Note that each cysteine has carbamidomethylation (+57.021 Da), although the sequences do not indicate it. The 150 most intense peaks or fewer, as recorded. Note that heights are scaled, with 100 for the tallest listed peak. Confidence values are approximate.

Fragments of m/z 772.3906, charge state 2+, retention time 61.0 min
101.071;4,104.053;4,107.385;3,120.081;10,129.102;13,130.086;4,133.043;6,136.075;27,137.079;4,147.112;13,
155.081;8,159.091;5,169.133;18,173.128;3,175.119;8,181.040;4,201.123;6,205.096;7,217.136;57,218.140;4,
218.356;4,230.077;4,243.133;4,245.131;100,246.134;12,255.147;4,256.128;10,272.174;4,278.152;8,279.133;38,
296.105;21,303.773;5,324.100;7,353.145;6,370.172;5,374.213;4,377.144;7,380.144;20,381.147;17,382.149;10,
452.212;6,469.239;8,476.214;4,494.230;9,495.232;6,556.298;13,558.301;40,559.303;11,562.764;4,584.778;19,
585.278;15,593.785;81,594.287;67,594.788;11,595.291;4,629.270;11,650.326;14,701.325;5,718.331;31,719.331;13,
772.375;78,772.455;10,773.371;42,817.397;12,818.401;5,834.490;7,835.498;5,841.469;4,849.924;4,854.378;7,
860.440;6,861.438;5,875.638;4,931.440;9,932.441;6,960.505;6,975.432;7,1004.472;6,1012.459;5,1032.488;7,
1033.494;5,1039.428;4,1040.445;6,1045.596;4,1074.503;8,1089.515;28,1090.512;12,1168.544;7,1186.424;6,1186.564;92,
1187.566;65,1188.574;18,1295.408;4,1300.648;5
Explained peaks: 147.112: y1, 558.301: y5, 718.331: y6, 817.397: y7, 931.440: y8, 1032.488: y9, 1089.515: y10, 1186.564: y11, 593.785: y11++, 650.326: y12++, 245.131: b2, 129.102: y1-H2O, 130.086: y1-NH3, 1168.544: y11-H2O, 584.778: y11-H2O++, 217.136: a2, 155.081: int. PG, 256.128: int. PGT, 370.172: int. PGTN, 469.239: int. PGTNV, 629.270: int. PGTNVC, 104.053: M immonium, 133.043: C(cam) immonium, 159.091: W immonium, 218.140: a2 M+1, 246.134: b2 M+1, 559.303: y5 M+1, 585.278: y11-H2O++ M+1, 594.287: y11++ M+1, 594.788: y11++ M+2, 595.291: y11++ M+3, 719.331: y6 M+1, 818.401: y7 M+1, 932.441: y8 M+1, 1033.494: y9 M+1, 1090.512: y10 M+1, 1187.566: y11 M+1, 1188.574: y11 M+2
Sequences that fit:
1) LMIPGTNVCPAGWK - high
Mods: only the fixed ones
Formula: C69H110N18O18S2
Precursor error: -1.3 ppm
Bonds covered: 9 of 13
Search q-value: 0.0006
Precursor neutral mass: 1542.767 Da
Residues the ladder does not order: L1-M2, P10-W13

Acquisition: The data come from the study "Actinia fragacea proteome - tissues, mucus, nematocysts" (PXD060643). Species sampled: Actinia fragacea. Conditions of this sample: material: nematocysts; extract: SDT buffer protein extract, trypsin digest. The protease used was trypsin. Spectra from Q Exactive HF.